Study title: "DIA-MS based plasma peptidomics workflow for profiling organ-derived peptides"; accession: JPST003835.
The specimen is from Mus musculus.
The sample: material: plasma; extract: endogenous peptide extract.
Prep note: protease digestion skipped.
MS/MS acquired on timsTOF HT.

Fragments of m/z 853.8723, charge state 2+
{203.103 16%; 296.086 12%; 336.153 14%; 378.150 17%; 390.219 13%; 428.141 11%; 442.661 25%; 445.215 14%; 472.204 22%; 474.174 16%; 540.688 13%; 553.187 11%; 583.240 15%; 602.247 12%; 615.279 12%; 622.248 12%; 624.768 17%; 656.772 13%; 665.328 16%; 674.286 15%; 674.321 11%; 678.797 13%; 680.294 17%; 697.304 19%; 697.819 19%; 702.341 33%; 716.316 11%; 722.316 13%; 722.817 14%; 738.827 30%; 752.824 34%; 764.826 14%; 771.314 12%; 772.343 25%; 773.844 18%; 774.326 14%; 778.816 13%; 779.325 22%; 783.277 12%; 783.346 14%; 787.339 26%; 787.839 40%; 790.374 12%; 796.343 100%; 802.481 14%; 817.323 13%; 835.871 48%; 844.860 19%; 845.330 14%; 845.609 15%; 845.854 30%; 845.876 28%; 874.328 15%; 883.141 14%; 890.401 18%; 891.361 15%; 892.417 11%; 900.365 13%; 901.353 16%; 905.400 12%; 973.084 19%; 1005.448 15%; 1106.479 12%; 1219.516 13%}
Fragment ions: 203.103 [y(2)]; 472.204 [b(4)]; 583.240 [b(5)-H2O]; 702.341 [y(6)]; 752.824 [b(13)²⁺]; 772.343 [y(7)-NH3]; 787.339 [b(14)-H2O²⁺]; 787.839 [b(14)-H2O²⁺ iso1]; 796.343 [b(14)²⁺]; 817.323 [b(7)]; 844.860 [precursor-H2O²⁺]; 900.365 [b(8)-H2O]; 901.353 [b(8)-NH3]; 1005.448 [y(9)]
Candidate: EDVQETDTSQKDQSP (99%)
Molecular formula: C67H107N19O33 | Share of listed intensity explained: 32% | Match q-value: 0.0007 | Observed mass: 1705.730 Da | Residues whose order the peaks leave open: E1-Q4, E5-T6, T8-S9, Q10-Q13